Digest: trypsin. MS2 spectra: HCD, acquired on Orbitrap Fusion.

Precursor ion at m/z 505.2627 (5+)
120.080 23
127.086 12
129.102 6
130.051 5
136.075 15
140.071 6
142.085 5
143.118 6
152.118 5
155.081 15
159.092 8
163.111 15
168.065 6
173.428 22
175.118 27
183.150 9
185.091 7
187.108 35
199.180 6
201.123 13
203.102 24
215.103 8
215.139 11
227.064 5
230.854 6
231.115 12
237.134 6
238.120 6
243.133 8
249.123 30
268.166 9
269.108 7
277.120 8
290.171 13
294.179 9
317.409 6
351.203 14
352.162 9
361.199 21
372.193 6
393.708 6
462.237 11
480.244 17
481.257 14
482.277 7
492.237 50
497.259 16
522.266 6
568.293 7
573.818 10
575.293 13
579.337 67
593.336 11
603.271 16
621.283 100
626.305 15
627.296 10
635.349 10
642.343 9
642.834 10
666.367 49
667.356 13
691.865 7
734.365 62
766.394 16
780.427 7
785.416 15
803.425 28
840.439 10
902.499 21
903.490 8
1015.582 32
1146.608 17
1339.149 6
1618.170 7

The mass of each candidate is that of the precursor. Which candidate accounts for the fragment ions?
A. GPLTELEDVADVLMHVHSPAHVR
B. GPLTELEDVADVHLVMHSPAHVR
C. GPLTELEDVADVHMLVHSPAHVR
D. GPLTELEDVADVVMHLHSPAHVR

Answer: C
How many b and y ions does each candidate match? 11 for A, 12 for B, 14 for C and 10 for D.

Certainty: 0.99
Ions assigned:
mz,ion
127.086,a2
155.081,b2
175.118,y1
268.166,b3
290.171,y5(2+)
351.203,b4-H2O
352.162,internal DVH
393.708,y7-NH3(2+)
480.244,b5-H2O
481.257,internal VHML
482.277,y4
573.818,y10(2+)
579.337,y5
593.336,b6-H2O
642.343,y11(2+)
666.367,y6
691.865,y12(2+)
785.416,y7-H2O
803.425,y7
902.499,y8
1015.582,y9
1146.608,y10